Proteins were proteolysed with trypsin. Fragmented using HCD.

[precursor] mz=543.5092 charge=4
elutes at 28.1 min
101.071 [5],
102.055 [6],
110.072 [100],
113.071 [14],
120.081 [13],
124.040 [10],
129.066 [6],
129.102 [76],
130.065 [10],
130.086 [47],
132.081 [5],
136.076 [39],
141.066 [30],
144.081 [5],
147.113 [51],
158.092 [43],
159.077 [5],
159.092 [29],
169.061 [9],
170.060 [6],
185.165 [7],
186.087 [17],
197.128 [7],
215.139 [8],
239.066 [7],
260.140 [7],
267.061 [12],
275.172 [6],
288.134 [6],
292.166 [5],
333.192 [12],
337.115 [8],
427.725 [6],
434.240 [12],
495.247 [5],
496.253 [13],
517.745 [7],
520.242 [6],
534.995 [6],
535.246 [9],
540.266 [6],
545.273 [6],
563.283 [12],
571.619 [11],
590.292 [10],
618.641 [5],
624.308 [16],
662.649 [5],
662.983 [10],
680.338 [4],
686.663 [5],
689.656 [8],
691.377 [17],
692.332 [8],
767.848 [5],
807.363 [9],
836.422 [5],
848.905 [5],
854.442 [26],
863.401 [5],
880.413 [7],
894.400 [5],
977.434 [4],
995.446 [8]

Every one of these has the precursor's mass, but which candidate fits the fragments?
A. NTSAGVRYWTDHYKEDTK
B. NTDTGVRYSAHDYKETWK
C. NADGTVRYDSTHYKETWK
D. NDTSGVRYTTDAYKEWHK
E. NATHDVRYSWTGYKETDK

C
Matched b and y ions: 1 for A, 7 for B, 13 for C, 1 for D and 3 for E.

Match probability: 99%
Interpreted peaks:
| m/z | ion |
|---|---|
| 102.055 | imm E |
| 110.072 | imm H |
| 129.102 | y1-H2O+ |
| 130.086 | y1-NH3+ |
| 136.076 | imm Y |
| 141.066 | internal GT-H2O |
| 147.113 | y1+ |
| 158.092 | a2+ |
| 159.077 | internal GT |
| 159.092 | imm W |
| 169.061 | b2-NH3+ |
| 186.087 | b2+ |
| 260.140 | internal TW-CO |
| 288.134 | internal TW |
| 292.166 | internal YK |
| 333.192 | y2+ |
| 427.725 | y6++ |
| 434.240 | y3+ |
| 496.253 | y7++ |
| 545.273 | y4-H2O+ |
| 563.283 | y4+ |
| 571.619 | y13+++ |
| 590.292 | y9++ |
| 624.308 | y15+++ |
| 662.649 | y16+++ |
| 662.983 | y16+++ M+1 |
| 691.377 | y5+ |
| 854.442 | y6+ |